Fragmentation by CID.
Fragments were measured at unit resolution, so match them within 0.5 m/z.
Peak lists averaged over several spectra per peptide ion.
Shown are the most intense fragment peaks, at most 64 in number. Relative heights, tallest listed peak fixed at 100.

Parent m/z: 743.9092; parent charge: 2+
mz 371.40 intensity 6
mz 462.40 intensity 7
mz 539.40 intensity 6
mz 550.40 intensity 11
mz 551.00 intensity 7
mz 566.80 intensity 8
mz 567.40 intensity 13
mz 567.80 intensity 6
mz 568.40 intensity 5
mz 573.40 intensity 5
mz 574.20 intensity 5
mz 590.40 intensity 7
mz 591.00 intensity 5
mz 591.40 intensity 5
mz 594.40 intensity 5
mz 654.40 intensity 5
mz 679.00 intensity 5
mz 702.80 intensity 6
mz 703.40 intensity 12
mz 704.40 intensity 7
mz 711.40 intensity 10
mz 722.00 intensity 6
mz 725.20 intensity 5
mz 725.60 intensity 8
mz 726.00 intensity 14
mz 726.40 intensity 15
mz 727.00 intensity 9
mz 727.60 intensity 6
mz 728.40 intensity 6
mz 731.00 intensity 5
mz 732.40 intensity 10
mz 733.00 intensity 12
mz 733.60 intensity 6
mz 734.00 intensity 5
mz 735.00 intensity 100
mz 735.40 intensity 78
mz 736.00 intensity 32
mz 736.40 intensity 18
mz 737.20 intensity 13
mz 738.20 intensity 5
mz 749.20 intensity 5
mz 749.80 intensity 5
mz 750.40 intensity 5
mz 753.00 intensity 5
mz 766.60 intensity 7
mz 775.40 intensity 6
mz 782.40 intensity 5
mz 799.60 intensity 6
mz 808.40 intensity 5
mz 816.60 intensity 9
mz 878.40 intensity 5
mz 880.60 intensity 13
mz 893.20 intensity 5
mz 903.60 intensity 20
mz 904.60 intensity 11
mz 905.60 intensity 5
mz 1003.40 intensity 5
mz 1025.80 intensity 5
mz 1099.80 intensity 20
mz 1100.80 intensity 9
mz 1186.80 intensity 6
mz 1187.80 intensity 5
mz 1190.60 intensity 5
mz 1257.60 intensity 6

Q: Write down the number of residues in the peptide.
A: Its length is 14 residues.

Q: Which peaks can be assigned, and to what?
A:
735.00,precursor-H2O^2
1099.80,y10
903.60,y8
880.60,b9-NH3
567.40,b6-NH3
703.40,y6
550.40,y10^2
904.60,y8+i
816.60,y7
1100.80,y10+i
590.40,y5
704.40,y6+i
462.40,y4
1186.80,y11
799.60,y7-NH3
1187.80,y11+i
573.40,y5-NH3
654.40,b7-NH3

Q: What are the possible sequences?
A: QTASPVSIIQTVDK, high, 99%

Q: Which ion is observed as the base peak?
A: Ion precursor-H2O^2 is the peak at m/z 735.00: the whole peptide after loss of water.